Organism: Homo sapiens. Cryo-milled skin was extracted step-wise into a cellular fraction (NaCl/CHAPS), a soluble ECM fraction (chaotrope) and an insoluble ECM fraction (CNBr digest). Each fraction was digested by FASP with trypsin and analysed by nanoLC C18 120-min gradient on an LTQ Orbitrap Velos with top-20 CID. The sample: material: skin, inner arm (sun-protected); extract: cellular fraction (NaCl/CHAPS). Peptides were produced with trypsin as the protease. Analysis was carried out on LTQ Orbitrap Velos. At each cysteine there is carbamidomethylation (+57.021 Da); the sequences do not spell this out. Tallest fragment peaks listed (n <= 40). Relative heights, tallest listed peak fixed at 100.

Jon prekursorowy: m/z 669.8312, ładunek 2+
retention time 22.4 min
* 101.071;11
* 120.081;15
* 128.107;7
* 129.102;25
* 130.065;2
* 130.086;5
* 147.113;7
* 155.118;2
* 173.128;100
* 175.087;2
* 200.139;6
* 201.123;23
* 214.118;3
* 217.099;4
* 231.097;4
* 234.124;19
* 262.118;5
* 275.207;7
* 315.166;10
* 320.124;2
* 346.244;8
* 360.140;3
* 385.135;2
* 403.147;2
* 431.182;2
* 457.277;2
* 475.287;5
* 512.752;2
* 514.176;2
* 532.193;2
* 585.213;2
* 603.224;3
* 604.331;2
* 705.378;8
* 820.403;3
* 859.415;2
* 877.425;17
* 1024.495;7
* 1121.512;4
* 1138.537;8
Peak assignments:
* 147.113 = y1
* 275.207 = y2
* 346.244 = y3
* 475.287 = y4
* 604.331 = y5
* 705.378 = y6
* 820.403 = y7
* 877.425 = y8
* 1024.495 = y9
* 512.752 = y9(2+)
* 1138.537 = y10
* 201.123 = b2
* 315.166 = b3
* 129.102 = y1-H2O
* 130.086 = y1-NH3
* 457.277 = y4-H2O
* 859.415 = y8-H2O
* 1121.512 = y10-NH3
* 173.128 = a2
* 200.139 = internal AK
* 214.118 = internal VN
* 231.097 = internal TE
* 234.124 = internal NF-CO
* 262.118 = internal NF
* 320.124 = internal FGD
* 360.140 = internal TEE
* 403.147 = internal GDTE
* 120.081 = F immonium
Matches:
1) TVNFGDTEEAKK, probability 0.99
Elemental formula: C57H91N15O22
Share of listed intensity explained: 88%
Bonds covered: 10 of 11
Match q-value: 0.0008
Taxon: Homo sapiens
Precursor neutral mass: 1337.648 Da